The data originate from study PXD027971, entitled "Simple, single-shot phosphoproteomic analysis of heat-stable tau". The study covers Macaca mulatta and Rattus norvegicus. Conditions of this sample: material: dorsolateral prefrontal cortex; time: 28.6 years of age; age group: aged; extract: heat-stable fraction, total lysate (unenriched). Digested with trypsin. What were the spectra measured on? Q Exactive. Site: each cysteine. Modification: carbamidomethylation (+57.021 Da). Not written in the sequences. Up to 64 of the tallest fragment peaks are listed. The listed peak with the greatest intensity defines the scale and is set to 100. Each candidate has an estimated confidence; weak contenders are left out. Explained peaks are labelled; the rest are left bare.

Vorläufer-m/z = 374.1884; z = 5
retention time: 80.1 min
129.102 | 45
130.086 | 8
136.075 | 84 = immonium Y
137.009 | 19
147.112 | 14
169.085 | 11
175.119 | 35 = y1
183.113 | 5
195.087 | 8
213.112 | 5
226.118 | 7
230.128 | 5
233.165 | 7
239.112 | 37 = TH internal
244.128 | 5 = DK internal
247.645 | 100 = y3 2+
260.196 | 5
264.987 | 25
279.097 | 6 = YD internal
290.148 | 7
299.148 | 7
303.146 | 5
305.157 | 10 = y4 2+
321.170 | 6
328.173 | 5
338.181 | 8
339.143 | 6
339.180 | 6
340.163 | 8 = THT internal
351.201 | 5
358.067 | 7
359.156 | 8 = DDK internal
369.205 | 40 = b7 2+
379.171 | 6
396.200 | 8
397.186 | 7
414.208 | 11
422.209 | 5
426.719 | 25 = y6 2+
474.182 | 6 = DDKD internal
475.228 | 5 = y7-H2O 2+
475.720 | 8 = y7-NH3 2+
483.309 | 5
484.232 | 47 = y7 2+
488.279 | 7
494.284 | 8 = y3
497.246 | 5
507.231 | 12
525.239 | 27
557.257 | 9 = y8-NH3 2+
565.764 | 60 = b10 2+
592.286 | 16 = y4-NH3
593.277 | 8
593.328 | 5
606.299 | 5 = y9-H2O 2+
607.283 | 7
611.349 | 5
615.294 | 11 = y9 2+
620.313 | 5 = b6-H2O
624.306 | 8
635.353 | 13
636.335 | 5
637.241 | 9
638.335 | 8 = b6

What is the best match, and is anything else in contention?
#1 ITHTGQVYDDKDYRR (very strong)

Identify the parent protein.
NADH:ubiquinone oxidoreductase subunit S6 (NDUFS6, A0A5F7ZIW4, Macaca mulatta), residues 39 to 53 (shared; other genes: 1).

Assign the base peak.
The annotation at m/z 247.645 is y3 2+, which stands for the last 3 residues (YRR), charge 2+.

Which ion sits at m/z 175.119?
The peak at m/z 175.119 comes from y1, that is, the last residue (R), charge 1+.

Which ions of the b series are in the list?
b6, b7 and b10.